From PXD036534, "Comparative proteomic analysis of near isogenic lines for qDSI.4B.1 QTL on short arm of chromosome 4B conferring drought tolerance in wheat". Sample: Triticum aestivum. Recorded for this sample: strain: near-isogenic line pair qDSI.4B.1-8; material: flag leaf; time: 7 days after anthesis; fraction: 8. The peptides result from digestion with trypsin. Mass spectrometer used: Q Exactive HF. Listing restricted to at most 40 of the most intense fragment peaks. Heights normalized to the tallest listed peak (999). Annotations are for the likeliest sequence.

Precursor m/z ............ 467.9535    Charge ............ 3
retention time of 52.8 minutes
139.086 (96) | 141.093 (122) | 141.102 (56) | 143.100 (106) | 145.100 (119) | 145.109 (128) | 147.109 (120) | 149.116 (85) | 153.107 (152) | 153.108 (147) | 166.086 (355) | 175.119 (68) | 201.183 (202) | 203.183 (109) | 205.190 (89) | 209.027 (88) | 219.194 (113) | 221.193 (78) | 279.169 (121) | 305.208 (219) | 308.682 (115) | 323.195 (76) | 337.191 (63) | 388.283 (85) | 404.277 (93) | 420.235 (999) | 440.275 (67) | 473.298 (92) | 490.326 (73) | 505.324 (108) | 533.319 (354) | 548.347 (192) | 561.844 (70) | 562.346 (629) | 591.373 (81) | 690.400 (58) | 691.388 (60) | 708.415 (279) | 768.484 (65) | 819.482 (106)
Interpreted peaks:
166.086  y1 +F
279.169  y2 +L
768.484  y4 +GK(itraq8)
420.235  b1 +(itraq8)-D
533.319  b2 +L
691.388  b4 +TG
562.346  b5^2 +K(itraq8)
505.324  a2
490.326  int. GK(itraq8)
591.373  int. TGK(itraq8)
305.208  cleaved tag
Candidate: (itraq8)-DLTGK(itraq8)LF
ID confidence: fairly high, 90%
Formula: C51[13C]14H108N14[15N]2O17; Precursor error: -7.3 ppm; Neutral mass: 1400.839 Da; Specificity: one end was not made by the enzyme; Order not shown by the fragments: none